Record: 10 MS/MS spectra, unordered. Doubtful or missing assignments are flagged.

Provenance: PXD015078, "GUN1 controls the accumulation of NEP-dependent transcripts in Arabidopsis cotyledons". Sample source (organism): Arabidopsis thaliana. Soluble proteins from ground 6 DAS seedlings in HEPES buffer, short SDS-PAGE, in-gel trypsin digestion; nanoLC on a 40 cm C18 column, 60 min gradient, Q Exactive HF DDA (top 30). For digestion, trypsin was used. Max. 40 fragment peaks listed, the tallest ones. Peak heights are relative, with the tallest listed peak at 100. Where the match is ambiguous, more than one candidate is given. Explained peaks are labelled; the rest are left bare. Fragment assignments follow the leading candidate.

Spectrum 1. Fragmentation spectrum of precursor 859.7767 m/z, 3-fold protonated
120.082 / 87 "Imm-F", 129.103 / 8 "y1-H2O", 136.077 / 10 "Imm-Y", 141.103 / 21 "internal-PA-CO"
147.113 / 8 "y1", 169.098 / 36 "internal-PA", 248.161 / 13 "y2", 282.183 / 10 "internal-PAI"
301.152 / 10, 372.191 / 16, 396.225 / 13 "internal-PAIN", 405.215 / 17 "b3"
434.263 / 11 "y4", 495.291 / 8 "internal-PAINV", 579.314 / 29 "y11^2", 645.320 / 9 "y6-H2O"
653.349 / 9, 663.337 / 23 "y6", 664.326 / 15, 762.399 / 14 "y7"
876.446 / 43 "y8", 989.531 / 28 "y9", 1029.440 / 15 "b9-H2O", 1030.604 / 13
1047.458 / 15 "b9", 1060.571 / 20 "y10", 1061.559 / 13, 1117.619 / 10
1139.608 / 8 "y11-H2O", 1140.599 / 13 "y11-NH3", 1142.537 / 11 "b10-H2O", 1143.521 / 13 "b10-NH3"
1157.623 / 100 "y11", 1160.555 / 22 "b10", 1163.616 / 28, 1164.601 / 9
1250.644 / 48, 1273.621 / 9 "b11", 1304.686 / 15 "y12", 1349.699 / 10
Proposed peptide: LYQMQQN[Ammonia-loss]GTLLFPAINVNDSVTK, possible, 45%; LYQMQQ[Ammonia-loss]NGTLLFPAINVNDSVTK, unlikely, 20%; LYQMQ[Ammonia-loss]QNGTLLFPAINVNDSVTK, unlikely, 5%

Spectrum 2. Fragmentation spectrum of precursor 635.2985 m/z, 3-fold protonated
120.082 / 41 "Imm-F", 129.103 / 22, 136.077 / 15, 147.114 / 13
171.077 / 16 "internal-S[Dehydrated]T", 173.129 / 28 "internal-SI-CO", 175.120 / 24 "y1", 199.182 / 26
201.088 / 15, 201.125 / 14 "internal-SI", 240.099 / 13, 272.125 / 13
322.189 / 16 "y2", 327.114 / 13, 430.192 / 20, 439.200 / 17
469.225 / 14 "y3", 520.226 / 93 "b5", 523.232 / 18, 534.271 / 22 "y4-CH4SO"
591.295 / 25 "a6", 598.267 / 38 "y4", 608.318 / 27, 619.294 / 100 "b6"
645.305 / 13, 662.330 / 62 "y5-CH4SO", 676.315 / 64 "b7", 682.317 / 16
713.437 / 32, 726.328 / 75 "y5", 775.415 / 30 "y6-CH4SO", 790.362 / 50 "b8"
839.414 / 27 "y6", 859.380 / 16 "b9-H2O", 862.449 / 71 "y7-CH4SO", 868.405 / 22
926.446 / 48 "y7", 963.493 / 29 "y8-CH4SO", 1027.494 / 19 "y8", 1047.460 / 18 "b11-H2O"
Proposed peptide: MAS[Dehydrated]TFVGNSTSIQEM[Oxidation]FR, unlikely, 35%; MAST[Dehydrated]FVGNSTSIQEM[Oxidation]FR, unlikely, 35%; MASTFVGNS[Dehydrated]TSIQEM[Oxidation]FR, unlikely, 15%

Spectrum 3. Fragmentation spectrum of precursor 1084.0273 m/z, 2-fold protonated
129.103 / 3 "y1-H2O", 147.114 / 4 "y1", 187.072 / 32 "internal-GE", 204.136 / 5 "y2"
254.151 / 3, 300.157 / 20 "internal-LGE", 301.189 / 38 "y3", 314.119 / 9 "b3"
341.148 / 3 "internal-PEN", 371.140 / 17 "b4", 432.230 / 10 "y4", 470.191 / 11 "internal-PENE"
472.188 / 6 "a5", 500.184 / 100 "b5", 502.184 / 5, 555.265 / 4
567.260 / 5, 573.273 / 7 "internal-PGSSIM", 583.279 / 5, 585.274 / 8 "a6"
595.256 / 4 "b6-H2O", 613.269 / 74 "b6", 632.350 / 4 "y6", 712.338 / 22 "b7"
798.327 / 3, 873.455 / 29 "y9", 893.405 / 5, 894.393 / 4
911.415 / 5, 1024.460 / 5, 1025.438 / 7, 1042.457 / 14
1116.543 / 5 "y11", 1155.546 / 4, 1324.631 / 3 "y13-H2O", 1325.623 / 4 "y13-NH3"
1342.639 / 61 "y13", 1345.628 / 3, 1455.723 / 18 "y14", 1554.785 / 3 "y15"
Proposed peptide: C[Pyro-carbamidomethyl]GLGELVLPENEPGSSIMPGK, likely, 70%

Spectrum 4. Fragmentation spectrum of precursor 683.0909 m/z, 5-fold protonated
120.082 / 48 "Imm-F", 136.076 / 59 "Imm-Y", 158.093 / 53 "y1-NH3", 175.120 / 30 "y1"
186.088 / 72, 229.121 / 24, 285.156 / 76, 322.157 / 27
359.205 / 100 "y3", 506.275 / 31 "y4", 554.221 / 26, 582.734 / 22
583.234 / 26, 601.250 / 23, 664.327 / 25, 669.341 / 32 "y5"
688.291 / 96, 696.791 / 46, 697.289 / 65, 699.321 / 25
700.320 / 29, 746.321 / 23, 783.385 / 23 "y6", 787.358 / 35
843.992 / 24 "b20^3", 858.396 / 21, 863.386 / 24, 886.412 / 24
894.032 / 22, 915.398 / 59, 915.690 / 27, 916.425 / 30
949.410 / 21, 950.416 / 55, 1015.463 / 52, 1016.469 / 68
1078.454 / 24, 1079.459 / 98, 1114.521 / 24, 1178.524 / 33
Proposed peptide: C[Pyro-carbamidomethyl]AHHNNHHEGFMNFM[Oxidation]HRDEEVNYFPSR, unlikely, 15%; C[Pyro-carbamidomethyl]AHHNNHHEGFM[Oxidation]NFMHRDEEVNYFPSR, unlikely, 15%

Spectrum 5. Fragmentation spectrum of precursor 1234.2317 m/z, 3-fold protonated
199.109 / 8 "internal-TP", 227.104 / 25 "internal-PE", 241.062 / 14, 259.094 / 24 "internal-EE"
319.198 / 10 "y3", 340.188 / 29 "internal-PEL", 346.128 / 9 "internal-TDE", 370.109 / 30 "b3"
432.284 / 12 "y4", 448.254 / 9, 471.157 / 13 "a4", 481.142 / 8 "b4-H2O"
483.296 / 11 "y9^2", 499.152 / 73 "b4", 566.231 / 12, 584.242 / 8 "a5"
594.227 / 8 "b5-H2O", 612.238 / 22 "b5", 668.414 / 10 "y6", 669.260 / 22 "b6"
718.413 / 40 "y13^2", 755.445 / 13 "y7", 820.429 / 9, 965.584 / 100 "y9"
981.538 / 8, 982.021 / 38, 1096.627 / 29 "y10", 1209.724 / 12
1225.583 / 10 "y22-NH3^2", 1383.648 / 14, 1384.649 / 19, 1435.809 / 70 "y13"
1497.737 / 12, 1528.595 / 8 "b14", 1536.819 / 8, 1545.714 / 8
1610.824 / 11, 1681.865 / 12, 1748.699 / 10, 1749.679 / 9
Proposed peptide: C[Pyro-carbamidomethyl]PEEIGAGDQGHM[Oxidation]FGYATDETPELMPLSHVLATK, possible, 40%

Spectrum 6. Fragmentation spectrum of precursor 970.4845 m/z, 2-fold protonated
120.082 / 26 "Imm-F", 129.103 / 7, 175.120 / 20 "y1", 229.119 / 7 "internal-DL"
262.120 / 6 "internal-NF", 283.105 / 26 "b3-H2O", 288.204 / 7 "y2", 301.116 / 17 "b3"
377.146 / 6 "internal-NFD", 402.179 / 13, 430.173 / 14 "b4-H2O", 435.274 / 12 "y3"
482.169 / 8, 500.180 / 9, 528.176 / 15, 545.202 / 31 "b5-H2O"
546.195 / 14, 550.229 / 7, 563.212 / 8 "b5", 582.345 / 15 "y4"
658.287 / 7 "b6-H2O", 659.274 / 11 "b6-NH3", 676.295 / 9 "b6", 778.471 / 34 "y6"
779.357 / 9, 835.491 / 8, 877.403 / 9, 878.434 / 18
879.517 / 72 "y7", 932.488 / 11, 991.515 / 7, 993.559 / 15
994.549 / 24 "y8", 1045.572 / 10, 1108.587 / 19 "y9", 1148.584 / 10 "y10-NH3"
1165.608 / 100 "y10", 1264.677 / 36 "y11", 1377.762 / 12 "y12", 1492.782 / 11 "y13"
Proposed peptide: EGNFDLVGNN[Deamidated]TPVFFIR, likely, 75%; EGNFDLVGN[Deamidated]NTPVFFIR, unlikely, 25%

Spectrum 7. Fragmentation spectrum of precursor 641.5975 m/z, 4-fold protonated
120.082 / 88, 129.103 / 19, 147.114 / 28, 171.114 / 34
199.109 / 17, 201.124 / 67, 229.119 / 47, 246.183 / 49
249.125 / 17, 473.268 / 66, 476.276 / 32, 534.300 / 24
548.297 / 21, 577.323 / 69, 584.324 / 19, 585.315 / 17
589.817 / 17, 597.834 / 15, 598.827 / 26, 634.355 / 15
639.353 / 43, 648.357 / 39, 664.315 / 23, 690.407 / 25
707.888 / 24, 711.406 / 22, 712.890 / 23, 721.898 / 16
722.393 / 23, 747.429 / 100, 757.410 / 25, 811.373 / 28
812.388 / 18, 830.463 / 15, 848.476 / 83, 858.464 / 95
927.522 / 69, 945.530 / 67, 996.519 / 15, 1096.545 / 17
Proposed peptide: unassigned

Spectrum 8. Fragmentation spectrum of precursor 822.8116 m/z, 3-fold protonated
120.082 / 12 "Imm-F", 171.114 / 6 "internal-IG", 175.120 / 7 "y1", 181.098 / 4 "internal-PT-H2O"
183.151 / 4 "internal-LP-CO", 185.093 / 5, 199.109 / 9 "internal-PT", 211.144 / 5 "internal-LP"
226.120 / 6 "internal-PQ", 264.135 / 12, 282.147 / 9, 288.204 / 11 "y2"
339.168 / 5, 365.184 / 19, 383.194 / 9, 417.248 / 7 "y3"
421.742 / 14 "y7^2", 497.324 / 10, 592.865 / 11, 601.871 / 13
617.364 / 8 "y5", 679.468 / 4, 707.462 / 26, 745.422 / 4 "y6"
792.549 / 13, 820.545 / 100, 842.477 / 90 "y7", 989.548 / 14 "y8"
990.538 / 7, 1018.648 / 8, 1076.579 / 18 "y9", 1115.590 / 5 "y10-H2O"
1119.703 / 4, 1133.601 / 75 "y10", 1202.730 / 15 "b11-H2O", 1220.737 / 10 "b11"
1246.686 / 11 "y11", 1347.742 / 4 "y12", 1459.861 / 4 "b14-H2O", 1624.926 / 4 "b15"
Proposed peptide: [Formyl]-KLNLPILPTTTIGSFPQTVELR, likely, 75%

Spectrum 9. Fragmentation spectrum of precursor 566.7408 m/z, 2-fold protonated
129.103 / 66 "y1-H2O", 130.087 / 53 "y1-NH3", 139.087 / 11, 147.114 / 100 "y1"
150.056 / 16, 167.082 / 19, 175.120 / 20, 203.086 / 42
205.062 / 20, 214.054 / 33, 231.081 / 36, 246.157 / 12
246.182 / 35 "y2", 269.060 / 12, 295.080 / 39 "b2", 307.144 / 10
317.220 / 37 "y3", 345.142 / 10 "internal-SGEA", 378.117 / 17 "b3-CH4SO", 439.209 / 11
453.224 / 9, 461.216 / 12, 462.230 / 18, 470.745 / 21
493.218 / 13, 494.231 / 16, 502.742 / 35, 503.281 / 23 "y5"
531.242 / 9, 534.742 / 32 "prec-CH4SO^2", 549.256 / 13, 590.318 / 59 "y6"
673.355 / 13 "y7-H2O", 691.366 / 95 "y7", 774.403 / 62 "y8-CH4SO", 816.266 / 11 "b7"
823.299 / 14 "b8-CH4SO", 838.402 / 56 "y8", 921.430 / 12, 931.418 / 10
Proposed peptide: M[Dioxidation]MM[Oxidation]TSGEAVK, possible, 50%; MM[Dioxidation]M[Oxidation]TSGEAVK, possible, 40%

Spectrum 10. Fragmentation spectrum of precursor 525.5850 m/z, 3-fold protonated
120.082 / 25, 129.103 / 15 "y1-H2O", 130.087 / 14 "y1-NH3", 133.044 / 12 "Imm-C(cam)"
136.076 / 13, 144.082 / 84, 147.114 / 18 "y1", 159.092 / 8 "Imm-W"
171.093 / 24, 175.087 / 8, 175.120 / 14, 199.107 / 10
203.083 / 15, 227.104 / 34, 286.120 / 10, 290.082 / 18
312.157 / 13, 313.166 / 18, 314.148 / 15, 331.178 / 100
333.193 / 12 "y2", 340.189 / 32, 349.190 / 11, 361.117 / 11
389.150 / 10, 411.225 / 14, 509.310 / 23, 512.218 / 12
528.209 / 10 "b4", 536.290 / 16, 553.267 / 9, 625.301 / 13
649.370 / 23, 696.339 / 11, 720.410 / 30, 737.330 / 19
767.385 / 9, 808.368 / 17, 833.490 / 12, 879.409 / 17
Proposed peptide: [Formyl]-WSPELAAAC[Carbamidomethyl]EVWK, unlikely, 30%; WS[Formyl]PELAAAC[Carbamidomethyl]EVWK, unlikely, 10%